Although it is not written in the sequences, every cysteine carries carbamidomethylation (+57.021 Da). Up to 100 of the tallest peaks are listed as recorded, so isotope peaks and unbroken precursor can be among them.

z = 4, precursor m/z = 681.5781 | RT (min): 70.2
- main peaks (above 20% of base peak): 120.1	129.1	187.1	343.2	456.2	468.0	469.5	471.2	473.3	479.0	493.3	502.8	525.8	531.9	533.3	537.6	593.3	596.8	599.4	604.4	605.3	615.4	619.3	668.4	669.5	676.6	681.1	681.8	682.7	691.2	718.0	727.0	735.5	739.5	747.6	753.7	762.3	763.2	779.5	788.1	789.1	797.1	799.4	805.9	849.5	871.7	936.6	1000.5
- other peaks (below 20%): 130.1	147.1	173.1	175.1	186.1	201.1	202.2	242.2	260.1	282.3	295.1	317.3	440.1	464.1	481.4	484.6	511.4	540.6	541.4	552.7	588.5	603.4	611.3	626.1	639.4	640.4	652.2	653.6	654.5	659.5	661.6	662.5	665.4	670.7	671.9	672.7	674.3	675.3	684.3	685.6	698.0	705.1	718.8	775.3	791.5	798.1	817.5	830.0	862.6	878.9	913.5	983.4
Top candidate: DNKLQPHEFQGGTASISNMGM[+15.9949]FGIK (0.95)
Modified residues: oxidation on M21
Chemical formula: C117H183N33O38S2
Calculated mass: 2722.2843 Da
Precursor error: -0.4 ppm
Intensity explained: 27%
Bond coverage: 14 of 24
Order not fixed by the main ion series: D1-L4, P6-G12, M21-F22
What each peak is: 120.1 is imm(F), 129.1 is y1-H2O, 147.1 is y1, 202.2 is a2, 260.1 is y2, 317.3 is y3, 471.2 is b4, 599.4 is b5, 604.4 is b17+++, 611.3 is y5, 668.4 is y6, 669.5 is y6 isotope, 676.6 is b12++, 727.0 is b13++, 762.3 is b14++, 799.4 is y7, 805.9 is b15++, 862.6 is b16++, 913.5 is y8, 1000.5 is y9

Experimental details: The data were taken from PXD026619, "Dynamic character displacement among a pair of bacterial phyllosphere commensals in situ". Species in the dataset: Rhizobium sp. Leaf68 and Sphingomonas sp. Leaf257. The peptides result from digestion with trypsin. Instrument: Orbitrap Fusion (fragmentation by HCD). Fragment m/z values are accurate only to about 0.5.